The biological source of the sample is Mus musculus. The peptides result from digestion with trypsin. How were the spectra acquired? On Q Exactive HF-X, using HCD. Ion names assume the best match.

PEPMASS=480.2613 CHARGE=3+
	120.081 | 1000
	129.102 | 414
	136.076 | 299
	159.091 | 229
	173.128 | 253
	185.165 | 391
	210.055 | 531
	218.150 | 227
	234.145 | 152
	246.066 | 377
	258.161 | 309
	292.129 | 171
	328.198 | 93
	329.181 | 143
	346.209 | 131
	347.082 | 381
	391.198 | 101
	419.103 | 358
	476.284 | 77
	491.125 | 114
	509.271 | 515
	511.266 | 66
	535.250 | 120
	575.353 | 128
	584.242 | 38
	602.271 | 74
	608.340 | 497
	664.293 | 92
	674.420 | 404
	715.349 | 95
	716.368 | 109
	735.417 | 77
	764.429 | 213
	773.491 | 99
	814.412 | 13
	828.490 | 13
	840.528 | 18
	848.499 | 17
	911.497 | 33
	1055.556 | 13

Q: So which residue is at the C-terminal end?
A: That is lysine (K).

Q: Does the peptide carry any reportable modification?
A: No, none to report.

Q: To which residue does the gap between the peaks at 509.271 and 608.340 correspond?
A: The match is valine (V): gap 99.069, residue mass 99.068.

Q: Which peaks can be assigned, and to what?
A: 218.150 -> y2+ +AK, 346.209 -> y3+ +Q, 509.271 -> y4+ +Y, 608.340 -> y5+ +V, 764.429 -> y7+ +GV, 911.497 -> y8+ +F, 1055.556 -> y10+ +GS, 129.102 -> y1-H2O+, 328.198 -> y3-H2O+, 329.181 -> y3-NH3+, 814.412 -> b9-NH3+, 185.165 -> a2+, 292.129 -> int. YQ, 391.198 -> int. VYQ, 120.081 -> immonium F, 136.076 -> immonium Y

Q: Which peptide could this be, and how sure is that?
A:
- VIGNGSFGVVYQAK, 0.99

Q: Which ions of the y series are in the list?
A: y2, y3, y4, y5, y7, y8 and y10.

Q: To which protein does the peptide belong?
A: Glycogen synthase kinase-3 beta (Gsk3b, Q9WV60), residues 61 to 74.